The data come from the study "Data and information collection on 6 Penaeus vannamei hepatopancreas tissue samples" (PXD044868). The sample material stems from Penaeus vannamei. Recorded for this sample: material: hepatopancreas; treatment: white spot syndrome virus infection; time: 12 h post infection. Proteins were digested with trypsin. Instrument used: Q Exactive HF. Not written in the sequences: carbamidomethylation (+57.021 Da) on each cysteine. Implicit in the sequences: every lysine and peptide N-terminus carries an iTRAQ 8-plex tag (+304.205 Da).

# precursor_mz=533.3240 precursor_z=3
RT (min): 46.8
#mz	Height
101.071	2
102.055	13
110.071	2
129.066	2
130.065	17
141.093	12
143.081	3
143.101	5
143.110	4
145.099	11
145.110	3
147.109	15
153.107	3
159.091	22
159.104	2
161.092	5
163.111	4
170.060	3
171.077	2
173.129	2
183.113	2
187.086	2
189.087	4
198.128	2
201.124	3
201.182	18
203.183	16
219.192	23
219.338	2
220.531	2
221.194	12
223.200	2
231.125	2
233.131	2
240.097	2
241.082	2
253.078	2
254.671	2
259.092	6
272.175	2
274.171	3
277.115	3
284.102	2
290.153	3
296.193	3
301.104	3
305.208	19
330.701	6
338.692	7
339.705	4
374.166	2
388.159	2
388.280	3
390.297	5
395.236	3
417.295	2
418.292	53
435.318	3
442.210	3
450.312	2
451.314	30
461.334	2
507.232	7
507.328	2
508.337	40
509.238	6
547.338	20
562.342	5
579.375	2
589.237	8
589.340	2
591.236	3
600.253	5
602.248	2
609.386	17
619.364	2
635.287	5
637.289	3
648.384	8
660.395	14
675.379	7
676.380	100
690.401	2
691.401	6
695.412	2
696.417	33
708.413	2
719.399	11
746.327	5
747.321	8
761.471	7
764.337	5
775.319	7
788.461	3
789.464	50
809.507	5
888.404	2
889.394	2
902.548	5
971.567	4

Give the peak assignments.
451.314 = y1 +K, 508.337 = y2 +G, 254.671 = y2^2, 609.386 = y3 +T, 696.417 = y4 +S, 809.507 = y5 +I, 418.292 = b1 +I, 547.338 = b2 +E, 676.380 = b3 +E, 789.464 = b4 +I, 902.548 = b5 +I, 296.193 = y3-H2O^2, 339.705 = y4-H2O^2, 971.567 = b6-H2O, 390.297 = a1, 648.384 = a3, 761.471 = a4, 161.092 = internal-ST-CO, 171.077 = internal-ST-H2O, 173.129 = internal-IS-CO, 183.113 = internal-IS-H2O, 189.087 = internal-ST, 201.124 = internal-IS, 241.082 = internal-EE-H2O, 259.092 = internal-EE, 102.055 = E immonium

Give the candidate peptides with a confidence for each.
IEEIISTGK [99%]

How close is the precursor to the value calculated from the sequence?
Error -2.9 ppm vs. calculated m/z 533.3255.

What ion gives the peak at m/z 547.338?
The annotation at m/z 547.338 is b2, which stands for the first 2 residues (IE), charge 1+.